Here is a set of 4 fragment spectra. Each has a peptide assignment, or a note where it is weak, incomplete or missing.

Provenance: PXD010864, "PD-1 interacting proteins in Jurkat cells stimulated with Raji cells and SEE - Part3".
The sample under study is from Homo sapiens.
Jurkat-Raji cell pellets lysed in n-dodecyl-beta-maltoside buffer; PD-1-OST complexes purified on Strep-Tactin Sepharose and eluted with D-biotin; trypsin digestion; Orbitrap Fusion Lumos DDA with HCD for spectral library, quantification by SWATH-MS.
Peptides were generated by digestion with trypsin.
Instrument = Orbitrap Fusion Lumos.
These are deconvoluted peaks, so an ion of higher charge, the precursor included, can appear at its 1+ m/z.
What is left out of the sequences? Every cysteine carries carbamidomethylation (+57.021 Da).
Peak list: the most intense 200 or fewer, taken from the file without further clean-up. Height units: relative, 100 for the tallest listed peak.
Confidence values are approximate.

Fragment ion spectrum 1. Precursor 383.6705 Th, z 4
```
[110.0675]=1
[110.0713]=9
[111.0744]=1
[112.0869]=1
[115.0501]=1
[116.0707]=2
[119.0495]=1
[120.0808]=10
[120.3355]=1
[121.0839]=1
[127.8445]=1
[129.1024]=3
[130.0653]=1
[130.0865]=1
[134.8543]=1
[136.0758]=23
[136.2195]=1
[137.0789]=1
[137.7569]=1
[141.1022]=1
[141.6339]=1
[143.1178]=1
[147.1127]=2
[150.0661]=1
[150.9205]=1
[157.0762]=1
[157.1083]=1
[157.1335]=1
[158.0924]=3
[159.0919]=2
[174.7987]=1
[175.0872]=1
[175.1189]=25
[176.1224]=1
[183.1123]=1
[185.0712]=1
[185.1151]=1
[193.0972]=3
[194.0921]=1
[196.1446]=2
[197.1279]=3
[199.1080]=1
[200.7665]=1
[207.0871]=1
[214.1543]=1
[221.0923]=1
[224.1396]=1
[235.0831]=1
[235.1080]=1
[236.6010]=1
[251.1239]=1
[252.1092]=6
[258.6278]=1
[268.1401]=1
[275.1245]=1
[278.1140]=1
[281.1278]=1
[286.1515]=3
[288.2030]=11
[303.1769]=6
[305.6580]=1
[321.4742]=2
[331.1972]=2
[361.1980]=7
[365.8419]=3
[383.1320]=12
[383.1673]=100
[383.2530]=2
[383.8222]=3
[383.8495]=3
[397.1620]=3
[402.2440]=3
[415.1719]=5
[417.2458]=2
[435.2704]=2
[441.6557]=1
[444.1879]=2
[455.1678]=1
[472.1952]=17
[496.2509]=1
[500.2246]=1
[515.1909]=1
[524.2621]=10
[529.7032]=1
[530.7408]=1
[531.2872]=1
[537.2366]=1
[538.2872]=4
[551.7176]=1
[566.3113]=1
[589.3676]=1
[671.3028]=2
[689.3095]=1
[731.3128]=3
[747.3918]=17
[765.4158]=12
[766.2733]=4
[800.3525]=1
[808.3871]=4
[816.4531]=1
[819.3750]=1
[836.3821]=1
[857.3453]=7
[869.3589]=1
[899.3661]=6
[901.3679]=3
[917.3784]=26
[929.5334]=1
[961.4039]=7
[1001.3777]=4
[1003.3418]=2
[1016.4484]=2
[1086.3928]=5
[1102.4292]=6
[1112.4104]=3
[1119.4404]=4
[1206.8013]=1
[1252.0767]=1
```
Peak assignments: 110.0713 is imm(H); 111.0744 is imm(H) 13C; 112.0869 is imm(R-NH3); 120.0808 is imm(F); 121.0839 is imm(F) 13C; 136.0758 is imm(Y); 137.0789 is imm(Y) 13C; 157.1083 is y(1)-H2O; 158.0924 is y(1)-NH3; 175.1189 is y(1); 176.1224 is y(1) 13C; 235.0831 is b(2)-NH3; 236.6010 is b(4)(2+); 252.1092 is b(2); 286.1515 is y(2)-NH3; 303.1769 is y(2); 397.1620 is b(3)-H2O; 402.2440 is y(3); 415.1719 is b(3); 441.6557 is b(8)(2+); 455.1678 is b(4)-NH3; 472.1952 is b(4); 515.1909 is b(9)(2+); 530.7408 is y(9)(2+); 961.4039 is y(8); 1112.4104 is b(10)-H2O
Potential peptides: {"HNYGVGESFTVQR plus a calcium ion in place of two protons (+37.947 Da), site not determined": 0.90}
Measured neutral mass: 1530.653 Da

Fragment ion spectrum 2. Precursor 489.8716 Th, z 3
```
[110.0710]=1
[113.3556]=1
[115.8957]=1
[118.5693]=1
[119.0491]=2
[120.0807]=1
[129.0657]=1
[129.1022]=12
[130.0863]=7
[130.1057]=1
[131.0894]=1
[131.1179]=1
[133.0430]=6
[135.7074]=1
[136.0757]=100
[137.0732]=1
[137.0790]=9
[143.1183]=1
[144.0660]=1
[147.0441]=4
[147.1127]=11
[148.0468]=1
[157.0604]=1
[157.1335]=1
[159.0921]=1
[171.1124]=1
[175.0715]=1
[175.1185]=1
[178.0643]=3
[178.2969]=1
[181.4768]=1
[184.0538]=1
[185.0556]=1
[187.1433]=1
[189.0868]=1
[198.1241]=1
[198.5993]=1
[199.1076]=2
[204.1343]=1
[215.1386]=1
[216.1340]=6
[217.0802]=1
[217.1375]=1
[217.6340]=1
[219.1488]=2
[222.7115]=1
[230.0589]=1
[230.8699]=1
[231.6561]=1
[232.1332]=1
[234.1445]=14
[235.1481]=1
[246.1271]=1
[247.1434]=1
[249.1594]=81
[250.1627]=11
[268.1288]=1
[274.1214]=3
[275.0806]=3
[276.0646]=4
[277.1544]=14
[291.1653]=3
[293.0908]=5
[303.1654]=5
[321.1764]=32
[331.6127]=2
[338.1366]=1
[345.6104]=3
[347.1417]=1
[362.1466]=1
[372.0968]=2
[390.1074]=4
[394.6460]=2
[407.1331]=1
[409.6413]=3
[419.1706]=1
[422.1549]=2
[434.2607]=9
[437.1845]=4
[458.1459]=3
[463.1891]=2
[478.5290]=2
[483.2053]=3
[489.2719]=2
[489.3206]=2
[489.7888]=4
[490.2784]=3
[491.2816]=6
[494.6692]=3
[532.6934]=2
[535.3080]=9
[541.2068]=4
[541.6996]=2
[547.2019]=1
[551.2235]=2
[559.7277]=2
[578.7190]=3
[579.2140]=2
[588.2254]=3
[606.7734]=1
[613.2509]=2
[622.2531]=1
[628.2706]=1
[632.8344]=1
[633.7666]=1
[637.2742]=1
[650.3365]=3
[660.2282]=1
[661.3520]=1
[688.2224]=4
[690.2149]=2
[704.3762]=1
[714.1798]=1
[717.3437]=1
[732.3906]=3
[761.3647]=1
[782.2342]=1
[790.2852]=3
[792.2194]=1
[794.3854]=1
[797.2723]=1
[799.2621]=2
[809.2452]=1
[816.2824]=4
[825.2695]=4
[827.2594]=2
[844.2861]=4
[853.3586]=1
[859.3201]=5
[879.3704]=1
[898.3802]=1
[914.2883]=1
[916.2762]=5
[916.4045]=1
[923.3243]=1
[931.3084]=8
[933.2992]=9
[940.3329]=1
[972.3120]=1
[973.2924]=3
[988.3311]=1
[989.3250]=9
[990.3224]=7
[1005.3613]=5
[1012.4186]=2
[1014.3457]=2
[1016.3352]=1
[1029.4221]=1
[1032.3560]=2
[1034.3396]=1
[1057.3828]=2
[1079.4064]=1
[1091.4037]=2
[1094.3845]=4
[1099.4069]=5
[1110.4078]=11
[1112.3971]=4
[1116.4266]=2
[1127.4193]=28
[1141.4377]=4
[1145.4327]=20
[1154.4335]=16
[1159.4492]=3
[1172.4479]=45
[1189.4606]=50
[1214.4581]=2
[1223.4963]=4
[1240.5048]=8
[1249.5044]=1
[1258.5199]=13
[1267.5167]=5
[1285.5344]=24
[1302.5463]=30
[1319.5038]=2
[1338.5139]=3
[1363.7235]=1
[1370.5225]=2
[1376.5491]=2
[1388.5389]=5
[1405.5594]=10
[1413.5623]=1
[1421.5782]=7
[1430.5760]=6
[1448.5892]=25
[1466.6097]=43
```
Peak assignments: 129.1022 is y(1)-H2O; 130.0863 is y(1)-NH3; 130.1057 is y(1)-H2O 13C; 131.0894 is y(1)-NH3 13C; 133.0430 is imm(C(cam)); 136.0757 is imm(Y); 137.0790 is imm(Y) 13C; 147.1127 is y(1); 216.1340 is y(2)-H2O; 217.1375 is y(2)-H2O 13C; 217.6340 is y(4)(2+); 234.1445 is y(2); 235.1481 is y(2) 13C; 249.1594 is a(2); 250.1627 is a(2) 13C; 277.1544 is b(2); 303.1654 is y(3)-H2O; 321.1764 is y(3); 419.1706 is b(3)-H2O; 434.2607 is y(4); 437.1845 is b(3); 535.3080 is y(5); 650.3365 is y(6); 690.2149 is b(5); 761.3647 is y(7)-NH3; 916.2762 is b(7)-NH3; 933.2992 is b(7); 1016.3352 is b(8)-H2O; 1034.3396 is b(8)
Potential peptides: {"YICDNQDTISSK plus an aluminium ion in place of three protons (+23.958 Da), site not determined": 0.90}
Protein: Albumin (ALB, P02769); Organism: Bos taurus; Measured neutral mass: 1466.593 Da

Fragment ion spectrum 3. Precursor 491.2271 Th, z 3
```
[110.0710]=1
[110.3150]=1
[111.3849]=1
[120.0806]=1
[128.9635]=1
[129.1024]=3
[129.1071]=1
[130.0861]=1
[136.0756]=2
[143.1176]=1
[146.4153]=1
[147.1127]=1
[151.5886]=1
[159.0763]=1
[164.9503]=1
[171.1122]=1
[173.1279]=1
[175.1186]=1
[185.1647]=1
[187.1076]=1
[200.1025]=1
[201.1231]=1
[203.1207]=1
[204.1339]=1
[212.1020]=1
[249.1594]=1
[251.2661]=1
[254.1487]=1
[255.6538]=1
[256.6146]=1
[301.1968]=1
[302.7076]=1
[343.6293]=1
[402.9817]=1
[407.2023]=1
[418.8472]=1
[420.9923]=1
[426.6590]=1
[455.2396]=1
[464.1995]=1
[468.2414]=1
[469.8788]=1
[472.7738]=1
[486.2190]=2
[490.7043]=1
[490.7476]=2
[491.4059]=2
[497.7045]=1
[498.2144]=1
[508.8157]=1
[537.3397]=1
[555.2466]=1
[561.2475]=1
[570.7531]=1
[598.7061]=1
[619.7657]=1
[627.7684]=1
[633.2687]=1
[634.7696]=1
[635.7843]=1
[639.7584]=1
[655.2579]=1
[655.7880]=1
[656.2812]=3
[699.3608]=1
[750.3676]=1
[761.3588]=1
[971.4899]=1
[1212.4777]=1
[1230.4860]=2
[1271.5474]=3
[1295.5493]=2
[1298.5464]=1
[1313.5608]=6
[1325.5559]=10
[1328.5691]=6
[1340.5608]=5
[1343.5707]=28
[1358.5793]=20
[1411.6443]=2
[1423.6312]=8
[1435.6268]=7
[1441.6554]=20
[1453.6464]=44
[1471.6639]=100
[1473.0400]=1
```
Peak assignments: 120.0806 is imm(F); 129.1024 is y(1)-H2O; 130.0861 is y(1)-NH3; 147.1127 is y(1); 173.1279 is a(2); 187.1076 is y(2)-NH3; 201.1231 is b(2); 204.1339 is y(2); 343.6293 is y(6)(2+); 570.7531 is y(10)-NH3(2+); 627.7684 is y(11)-NH3(2+); 634.7696 is b(11)(2+); 1271.5474 is y(11); 1325.5559 is b(12); 1340.5608 is y(12)-H2O; 1358.5793 is y(12); 1471.6639 is prec
Potential peptides: {"LSNRPAFMPSEGK with a calcium ion in place of two protons (+37.947 Da) (unlocalised)": 0.20, "ISNRPAFMPSEGK with a calcium ion in place of two protons (+37.947 Da); the site is not settled": 0.10}
The I/L forms fit the peaks equally well.
Measured neutral mass: 1470.659 Da

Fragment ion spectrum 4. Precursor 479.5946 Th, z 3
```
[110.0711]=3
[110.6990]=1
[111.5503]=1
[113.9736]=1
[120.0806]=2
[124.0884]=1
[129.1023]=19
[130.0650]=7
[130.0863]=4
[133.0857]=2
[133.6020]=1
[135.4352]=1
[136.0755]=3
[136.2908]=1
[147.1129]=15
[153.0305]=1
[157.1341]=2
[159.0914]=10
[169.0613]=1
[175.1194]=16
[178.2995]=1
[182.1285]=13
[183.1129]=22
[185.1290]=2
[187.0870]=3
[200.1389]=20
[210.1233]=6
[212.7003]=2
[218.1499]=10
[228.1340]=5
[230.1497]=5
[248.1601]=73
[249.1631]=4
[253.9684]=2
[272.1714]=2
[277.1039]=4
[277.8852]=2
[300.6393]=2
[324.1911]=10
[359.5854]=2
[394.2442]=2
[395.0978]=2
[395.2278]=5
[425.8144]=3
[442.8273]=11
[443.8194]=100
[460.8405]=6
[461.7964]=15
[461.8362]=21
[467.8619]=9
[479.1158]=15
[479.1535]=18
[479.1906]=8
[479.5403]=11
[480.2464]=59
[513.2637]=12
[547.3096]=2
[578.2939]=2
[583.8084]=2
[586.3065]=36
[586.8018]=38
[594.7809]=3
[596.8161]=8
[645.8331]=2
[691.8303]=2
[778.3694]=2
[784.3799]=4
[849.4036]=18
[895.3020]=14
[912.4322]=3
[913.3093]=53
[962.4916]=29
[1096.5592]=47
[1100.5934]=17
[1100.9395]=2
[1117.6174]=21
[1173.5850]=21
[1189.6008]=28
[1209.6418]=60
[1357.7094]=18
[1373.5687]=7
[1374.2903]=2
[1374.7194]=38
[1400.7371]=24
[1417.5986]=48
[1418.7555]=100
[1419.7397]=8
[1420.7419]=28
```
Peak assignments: 129.1023 is y(1)-H2O; 130.0863 is y(1)-NH3; 147.1129 is y(1); 200.1389 is a(2); 210.1233 is b(2)-H2O; 228.1340 is b(2); 230.1497 is y(2)-H2O; 248.1601 is y(2); 249.1631 is y(2) 13C; 324.1911 is b(3)-NH3; 394.2442 is b(4)-H2O; 395.2278 is b(4)-NH3; 513.2637 is y(9)(2+); 596.8161 is y(11)-NH3(2+); 784.3799 is y(7); 912.4322 is y(8); 1096.5592 is y(10); 1209.6418 is y(11)
Potential peptides: {"QVLALQSQLADTK with a sodium ion in place of a proton (+21.982 Da); the site is not settled": 0.90}
Protein: Myosin-10 (MYH10, P35580); Organism: Homo sapiens; Measured neutral mass: 1435.762 Da